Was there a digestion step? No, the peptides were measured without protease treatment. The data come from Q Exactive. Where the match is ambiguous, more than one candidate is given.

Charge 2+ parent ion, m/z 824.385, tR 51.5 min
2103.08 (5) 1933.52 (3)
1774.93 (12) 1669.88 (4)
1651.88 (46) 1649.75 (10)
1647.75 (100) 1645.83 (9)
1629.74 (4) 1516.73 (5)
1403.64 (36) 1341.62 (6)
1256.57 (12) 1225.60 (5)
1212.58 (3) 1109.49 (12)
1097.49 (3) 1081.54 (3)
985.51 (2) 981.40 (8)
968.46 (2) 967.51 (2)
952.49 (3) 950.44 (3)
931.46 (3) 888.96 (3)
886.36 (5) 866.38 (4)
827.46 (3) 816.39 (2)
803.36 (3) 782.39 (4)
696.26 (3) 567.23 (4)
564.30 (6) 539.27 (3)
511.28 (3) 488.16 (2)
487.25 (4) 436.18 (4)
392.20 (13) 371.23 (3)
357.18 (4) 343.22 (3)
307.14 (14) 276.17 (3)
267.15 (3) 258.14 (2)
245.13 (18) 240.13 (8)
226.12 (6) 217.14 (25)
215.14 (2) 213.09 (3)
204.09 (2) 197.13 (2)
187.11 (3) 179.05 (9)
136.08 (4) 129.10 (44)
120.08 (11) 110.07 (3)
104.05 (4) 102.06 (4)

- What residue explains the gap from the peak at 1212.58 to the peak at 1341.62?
  That is a gap of 129.04, so it matches glutamate (E) (residue mass 129.04).

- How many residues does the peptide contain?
  The peptide is 13 residues long.

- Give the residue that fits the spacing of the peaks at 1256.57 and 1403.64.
  The spacing comes out at 147.07. That corresponds to phenylalanine (F), residue mass 147.07.

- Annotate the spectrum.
  102.06  immonium E
104.05  immonium M
120.08  immonium F
179.05  y1
217.14  a2
245.13  b2
307.14  y2
392.20  b3
436.18  y3
511.28  a4
539.27  b4
567.23  y4
696.26  y5
782.39  b6
866.38  y7
952.49  b8
981.40  y8
1081.54  b9
1109.49  y9
1212.58  b10
1256.57  y10
1341.62  b11
1403.64  y11
1516.73  y12
1647.75  parent

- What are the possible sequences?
  MIFFKDGLEMEKC(cam)
Assignment confidence: 99%

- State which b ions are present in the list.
  b2, b3, b4, b6, b8, b9, b10 and b11.

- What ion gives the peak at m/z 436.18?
  Peak m/z 436.18 -> y3: the last 3 residues (EKC), charge 1+.

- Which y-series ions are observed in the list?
  y1, y2, y3, y4, y5, y7, y8, y9, y10, y11 and y12.

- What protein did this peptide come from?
  Translationally-controlled tumor protein (Tpt1, P63028), residues 160 to 172.